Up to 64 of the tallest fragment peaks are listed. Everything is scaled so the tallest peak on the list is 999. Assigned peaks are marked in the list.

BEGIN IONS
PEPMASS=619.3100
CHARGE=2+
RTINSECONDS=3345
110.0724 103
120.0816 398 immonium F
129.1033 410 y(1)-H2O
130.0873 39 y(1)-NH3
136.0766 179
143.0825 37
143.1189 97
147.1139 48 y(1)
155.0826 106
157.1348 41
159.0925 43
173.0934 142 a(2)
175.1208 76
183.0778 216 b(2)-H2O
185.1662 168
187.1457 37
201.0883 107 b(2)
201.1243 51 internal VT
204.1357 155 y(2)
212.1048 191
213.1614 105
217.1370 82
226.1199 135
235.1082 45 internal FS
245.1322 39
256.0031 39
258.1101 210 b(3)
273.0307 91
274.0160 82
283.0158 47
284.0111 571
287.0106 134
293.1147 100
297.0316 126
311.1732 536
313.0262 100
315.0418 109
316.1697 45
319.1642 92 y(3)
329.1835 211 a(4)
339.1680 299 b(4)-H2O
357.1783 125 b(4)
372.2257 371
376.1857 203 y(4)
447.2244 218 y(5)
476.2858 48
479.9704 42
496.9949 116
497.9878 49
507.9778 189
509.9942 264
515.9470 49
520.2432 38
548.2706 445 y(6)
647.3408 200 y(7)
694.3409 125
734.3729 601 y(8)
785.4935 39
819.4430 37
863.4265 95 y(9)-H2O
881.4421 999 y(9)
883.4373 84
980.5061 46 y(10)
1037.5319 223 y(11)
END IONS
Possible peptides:
- EAGVFSVTAGDGK, 99%
PTMs: none
Molecular formula: C53H84N14O20
Precursor error: +5.5 ppm
Neutral mass: 1236.605 Da
Stretches of unproven order: E1-A2

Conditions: Sample from Homo sapiens. Fragmented by HCD.